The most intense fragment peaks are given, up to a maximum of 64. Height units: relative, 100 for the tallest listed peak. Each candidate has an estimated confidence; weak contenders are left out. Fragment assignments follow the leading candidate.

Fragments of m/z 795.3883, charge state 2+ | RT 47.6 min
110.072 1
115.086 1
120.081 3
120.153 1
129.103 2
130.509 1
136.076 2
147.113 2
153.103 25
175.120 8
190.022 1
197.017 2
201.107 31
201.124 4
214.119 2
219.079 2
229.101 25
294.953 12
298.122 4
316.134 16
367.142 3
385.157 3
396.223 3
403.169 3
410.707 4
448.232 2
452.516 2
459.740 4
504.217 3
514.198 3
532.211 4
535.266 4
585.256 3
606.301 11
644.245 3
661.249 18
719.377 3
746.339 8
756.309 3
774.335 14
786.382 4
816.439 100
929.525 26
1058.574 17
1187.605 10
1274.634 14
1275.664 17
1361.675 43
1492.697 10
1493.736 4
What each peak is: 175.120 (y1) | 201.107 (a2) | 219.079 (internal MS) | 229.101 (b2) | 298.122 (b3-H2O) | 316.134 (b3) | 385.157 (b4-H2O) | 403.169 (b4) | 448.232 (y3) | 504.217 (a5) | 514.198 (b5-H2O) | 532.211 (b5) | 535.266 (y4) | 606.301 (y5) | 661.249 (b6) | 719.377 (y6) | 746.339 (a7) | 774.335 (b7) | 786.382 (parent-H2O 2+) | 816.439 (y7) | 929.525 (y8) | 1058.574 (y9) | 1187.605 (y10) | 1274.634 (y11) | 1361.675 (y12) | 1492.697 (y13)
Leading candidate: PMSSEELPLASSWR (near certain)
Modified residues: none
Precursor mass error: +4.1 ppm
Intensity explained: 79%
From protein: 3'-5' RNA helicase YTHDC2 (YTHDC2, Q9H6S0)
Protein positions: 1181-1194
Organism: Homo sapiens

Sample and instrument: The analysed material came from Homo sapiens. Proteins were subjected to digestion with trypsin. Fragmentation was done with HCD.